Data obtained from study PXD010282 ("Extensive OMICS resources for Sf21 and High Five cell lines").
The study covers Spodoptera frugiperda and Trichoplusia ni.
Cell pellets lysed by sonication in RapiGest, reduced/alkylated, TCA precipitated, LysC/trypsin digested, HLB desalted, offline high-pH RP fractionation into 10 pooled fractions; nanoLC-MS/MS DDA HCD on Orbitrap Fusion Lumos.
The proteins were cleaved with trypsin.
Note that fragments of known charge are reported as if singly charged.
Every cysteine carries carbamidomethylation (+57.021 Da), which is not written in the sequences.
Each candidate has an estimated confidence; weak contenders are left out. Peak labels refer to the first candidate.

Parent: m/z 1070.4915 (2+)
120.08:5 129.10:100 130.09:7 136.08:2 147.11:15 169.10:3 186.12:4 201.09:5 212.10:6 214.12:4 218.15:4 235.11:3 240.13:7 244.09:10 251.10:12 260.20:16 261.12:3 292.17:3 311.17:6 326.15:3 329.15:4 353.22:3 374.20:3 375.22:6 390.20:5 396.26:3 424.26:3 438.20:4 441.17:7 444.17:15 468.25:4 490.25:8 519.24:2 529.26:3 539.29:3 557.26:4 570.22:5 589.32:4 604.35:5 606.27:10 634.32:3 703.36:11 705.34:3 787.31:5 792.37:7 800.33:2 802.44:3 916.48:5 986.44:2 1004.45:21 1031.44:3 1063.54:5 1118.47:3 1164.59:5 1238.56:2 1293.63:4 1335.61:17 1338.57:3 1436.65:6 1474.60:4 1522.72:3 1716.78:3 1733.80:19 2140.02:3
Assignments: {"y_1-18": 129.10, "y_15": 1733.80, "y_2": 260.20, "internal-NVDD": 444.17, "y_1": 147.11, "a_2": 251.10, "y_6": 703.36, "y_4": 490.25, "y_1-17": 130.09, "internal-PNND": 441.17, "y_3": 375.22, "y_8": 916.48, "y_9": 1063.54, "y_10": 1164.59, "internal-PNNDE": 570.22, "immonium F": 120.08, "y_11": 1293.63, "internal-NVD": 329.15, "y_5": 589.32, "y_15-17": 1716.78, "internal-PNN": 326.15, "b_11": 1338.57, "y_13": 1522.72, "immonium Y": 136.08}
Ranking:
1. DYKPNNDETFNVNVDDIK, very high, 99%
Modifications: none | Error: -3.4 ppm | Bond coverage: 13 of 17 | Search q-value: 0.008 | Taxon: Spodoptera frugiperda